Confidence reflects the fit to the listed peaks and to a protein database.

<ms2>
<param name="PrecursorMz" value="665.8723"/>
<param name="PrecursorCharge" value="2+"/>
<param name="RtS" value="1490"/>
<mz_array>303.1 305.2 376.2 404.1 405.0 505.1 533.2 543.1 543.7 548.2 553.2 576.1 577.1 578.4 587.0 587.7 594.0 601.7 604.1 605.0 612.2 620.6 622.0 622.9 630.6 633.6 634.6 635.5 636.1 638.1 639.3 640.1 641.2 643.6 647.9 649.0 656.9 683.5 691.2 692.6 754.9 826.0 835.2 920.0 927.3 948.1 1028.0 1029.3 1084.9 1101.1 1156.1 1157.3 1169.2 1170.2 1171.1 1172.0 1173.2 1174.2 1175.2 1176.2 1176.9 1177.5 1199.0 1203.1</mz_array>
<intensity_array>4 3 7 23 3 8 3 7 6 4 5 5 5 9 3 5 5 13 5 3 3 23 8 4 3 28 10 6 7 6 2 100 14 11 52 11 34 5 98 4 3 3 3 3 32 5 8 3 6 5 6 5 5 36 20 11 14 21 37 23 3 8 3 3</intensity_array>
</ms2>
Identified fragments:
- 553.2: y5
- 640.1: y6 +S
- 927.3: y9 +TAD
- 404.1: b1 +[TMTpro]-V
- 505.1: b2 +T
- 576.1: b3 +A
- 691.2: b4 +D
- 835.2: b6 +SG
- 376.2: a1
- 548.2: a3
- 656.9: precursor-H2O^2
- 405.0: b1 13C
- 641.2: y6 13C
Proposed sequence: [TMTpro]-VTADSGIHAR (99%)
Theoretical neutral mass: 1329.7326 Da; Backbone bonds with an ion: 6 of 9; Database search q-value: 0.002; Precursor neutral mass: 1329.730 Da

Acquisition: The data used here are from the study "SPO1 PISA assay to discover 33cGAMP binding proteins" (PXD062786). The sample under study is from Bacillus phage SPO1. The sample: material: phage-infected cell lysate; extract: soluble protein after heat treatment (PISA); multiplexed conditions: buffer control, 3′3′-cGAMP 200 µM, 3′3′-cGG 200 µM; heat gradient 48–58 °C. Proteins were subjected to digestion with trypsin. Acquisition: CID on Orbitrap Eclipse. Low-resolution MS/MS; allow 0.5 m/z on fragment masses.